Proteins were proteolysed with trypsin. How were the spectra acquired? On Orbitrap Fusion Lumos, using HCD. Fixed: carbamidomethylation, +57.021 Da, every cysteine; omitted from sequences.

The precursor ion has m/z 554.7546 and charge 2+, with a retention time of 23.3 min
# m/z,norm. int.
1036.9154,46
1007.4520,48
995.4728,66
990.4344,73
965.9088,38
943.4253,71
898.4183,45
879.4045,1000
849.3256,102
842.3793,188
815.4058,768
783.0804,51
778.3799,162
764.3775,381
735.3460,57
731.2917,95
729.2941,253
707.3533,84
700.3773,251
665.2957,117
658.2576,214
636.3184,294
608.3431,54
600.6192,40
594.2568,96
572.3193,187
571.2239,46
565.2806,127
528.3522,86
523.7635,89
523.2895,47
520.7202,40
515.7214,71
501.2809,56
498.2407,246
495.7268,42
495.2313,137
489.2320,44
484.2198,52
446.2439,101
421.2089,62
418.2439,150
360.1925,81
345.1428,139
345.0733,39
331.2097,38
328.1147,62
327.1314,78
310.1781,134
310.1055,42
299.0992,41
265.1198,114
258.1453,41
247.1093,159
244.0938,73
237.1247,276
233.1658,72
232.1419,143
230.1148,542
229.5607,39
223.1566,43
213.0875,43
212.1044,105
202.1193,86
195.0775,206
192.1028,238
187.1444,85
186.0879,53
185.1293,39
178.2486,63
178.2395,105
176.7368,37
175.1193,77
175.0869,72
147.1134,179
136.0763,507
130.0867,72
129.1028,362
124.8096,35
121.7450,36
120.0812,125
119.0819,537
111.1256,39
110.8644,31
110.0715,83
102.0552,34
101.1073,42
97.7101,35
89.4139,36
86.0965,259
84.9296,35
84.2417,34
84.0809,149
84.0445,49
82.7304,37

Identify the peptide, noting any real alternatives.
{"TQN[+0.9840]GAAM[+15.9949]SVGR": 0.99}

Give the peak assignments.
{"y9": 879.4045, "y9-CH4SO": 815.4058, "b2": 230.1148, "y8": 764.3775, "y6": 636.3184, "y8-CH4SO": 700.3773, "y6-CH4SO": 572.3193, "y4": 418.2439, "y2": 232.1419, "b3": 345.1428, "y10-H2O^2": 495.2313, "y5": 565.2806, "b2-H2O": 212.1044, "a2": 202.1193, "y7": 707.3533, "b3-H2O": 327.1314, "y1": 175.1193, "N[+0.9840]GA internal": 244.0938, "y10-NH3": 990.4344, "b3-NH3": 328.1147, "y5-CH4SO": 501.2809, "Imm-Q-NH3": 84.0445, "b2-NH3": 213.0875, "y10-NH3^2": 495.7268, "y3": 331.2097}